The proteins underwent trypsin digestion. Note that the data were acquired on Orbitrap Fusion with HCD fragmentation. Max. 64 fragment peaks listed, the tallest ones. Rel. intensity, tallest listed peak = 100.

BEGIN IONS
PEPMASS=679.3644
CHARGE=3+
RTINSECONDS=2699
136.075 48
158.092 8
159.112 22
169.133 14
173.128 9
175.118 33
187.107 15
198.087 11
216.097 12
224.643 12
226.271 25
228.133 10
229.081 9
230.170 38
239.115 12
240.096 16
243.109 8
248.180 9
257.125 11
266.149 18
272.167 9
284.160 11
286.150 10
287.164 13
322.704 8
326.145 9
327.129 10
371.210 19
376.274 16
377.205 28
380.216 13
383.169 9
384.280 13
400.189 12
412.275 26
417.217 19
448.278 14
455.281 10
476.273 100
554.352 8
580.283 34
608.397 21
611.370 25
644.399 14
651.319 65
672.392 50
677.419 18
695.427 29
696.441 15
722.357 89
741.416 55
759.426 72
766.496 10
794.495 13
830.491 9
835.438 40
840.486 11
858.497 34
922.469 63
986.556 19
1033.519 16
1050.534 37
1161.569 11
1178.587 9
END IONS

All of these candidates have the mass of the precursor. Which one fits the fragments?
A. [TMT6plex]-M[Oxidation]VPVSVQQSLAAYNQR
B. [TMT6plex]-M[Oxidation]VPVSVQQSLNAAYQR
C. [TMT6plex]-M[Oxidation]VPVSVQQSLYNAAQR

Candidate A.

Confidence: 0.99
Matched peaks:
ion	m/z
immonium Y	136.075
y1-NH3+	158.092
int. VS-CO	159.112
y1+	175.118
int. VS	187.107
int. QS-H2O	198.087
int. QS	216.097
int. VQ	228.133
tag ion	230.170
int. NQ	243.109
int. QQ	257.125
int. PVS-H2O	266.149
int. PVS	284.160
y2-NH3+	286.150
b1+	377.205
y3-NH3+	400.189
b2-CH4SO+	412.275
y3+	417.217
a2+	448.278
b2+	476.273
y4+	580.283
b4-CH4SO+	608.397
a4+	644.399
y5+	651.319
b4+	672.392
b5-CH4SO+	695.427
y6+	722.357
b5-H2O+	741.416
b5+	759.426
b6-CH4SO+	794.495
y7+	835.438
b6-H2O+	840.486
b6+	858.497
y8+	922.469
b7+	986.556
y9+	1050.534
y10-NH3+	1161.569
y10+	1178.587